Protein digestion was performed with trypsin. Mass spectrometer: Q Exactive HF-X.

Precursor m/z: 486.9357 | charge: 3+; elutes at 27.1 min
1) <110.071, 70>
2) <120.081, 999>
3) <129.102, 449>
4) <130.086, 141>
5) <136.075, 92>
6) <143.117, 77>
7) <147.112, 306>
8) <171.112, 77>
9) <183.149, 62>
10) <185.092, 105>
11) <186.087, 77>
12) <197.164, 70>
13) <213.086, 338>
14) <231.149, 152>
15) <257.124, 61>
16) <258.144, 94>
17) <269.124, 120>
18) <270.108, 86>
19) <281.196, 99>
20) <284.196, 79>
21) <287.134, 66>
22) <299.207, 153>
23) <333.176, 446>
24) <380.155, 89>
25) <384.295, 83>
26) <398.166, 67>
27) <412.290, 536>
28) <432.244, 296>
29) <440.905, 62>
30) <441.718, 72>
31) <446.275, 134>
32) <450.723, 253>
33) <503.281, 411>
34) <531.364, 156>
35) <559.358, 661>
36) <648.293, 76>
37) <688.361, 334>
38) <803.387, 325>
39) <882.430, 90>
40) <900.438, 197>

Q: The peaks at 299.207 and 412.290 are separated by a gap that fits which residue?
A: That is a gap of 113.083, so it matches leucine or isoleucine (L/I) (residue mass 113.084).

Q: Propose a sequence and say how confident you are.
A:
1. KAVLFPDGQAVGEK - 0.99

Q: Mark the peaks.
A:
120.081,F immonium
129.102,y(1)-H2O
130.086,y(1)-NH3
143.117,AV-CO internal
147.112,y(1)
171.112,AV internal
185.092,PD-CO internal
186.087,GQ internal
213.086,PD internal
257.124,GQA internal
258.144,y(2)-H2O
270.108,PDG internal
281.196,b(3)-H2O
284.196,AVL internal
299.207,b(3)
333.176,y(3)
384.295,a(4)
398.166,PDGQ internal
412.290,b(4)
432.244,y(4)
441.718,y(9)-H2O^2
450.723,y(9)^2
503.281,y(5)
531.364,a(5)
559.358,b(5)
688.361,y(7)
803.387,y(8)
882.430,y(9)-H2O
900.438,y(9)

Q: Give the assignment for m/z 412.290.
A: The peak at m/z 412.290 is the ion b(4), which here means the first 4 residues (KAVL), charge 1+.

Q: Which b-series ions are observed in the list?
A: b3, b4 and b5.

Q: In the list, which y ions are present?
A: y1, y3, y4, y5, y7, y8 and y9.

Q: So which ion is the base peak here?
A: m/z 120.081, ion F immonium, the immonium ion of phenylalanine.